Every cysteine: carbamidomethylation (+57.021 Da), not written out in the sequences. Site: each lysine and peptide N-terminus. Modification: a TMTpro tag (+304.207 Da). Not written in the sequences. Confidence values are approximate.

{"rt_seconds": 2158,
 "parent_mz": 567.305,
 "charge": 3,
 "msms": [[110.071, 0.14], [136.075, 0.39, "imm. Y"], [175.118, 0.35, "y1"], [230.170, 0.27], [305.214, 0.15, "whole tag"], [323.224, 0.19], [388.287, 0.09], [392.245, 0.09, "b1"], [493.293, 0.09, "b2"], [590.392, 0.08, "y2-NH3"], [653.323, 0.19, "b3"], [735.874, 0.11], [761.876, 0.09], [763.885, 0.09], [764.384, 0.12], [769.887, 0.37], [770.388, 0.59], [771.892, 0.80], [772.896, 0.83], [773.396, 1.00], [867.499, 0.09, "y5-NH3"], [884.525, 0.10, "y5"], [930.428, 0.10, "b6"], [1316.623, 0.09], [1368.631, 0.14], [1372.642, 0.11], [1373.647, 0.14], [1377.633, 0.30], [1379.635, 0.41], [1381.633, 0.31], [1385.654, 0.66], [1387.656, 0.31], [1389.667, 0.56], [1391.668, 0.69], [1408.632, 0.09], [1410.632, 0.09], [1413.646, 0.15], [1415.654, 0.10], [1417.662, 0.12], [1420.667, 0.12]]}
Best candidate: STCYGGYKR
Match confidence: probable, 90%
Other possibilities: nothing close
Matched intensity: 15% | Cleavages seen: 6 of 8 | Taxon: Homo sapiens | Measured neutral mass: 1698.893 Da | Order not fixed by the main ion series: Y7-K8

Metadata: Sampled organism(s): Homo sapiens. Digested with trypsin. These are HCD spectra acquired on Orbitrap Exploris 480.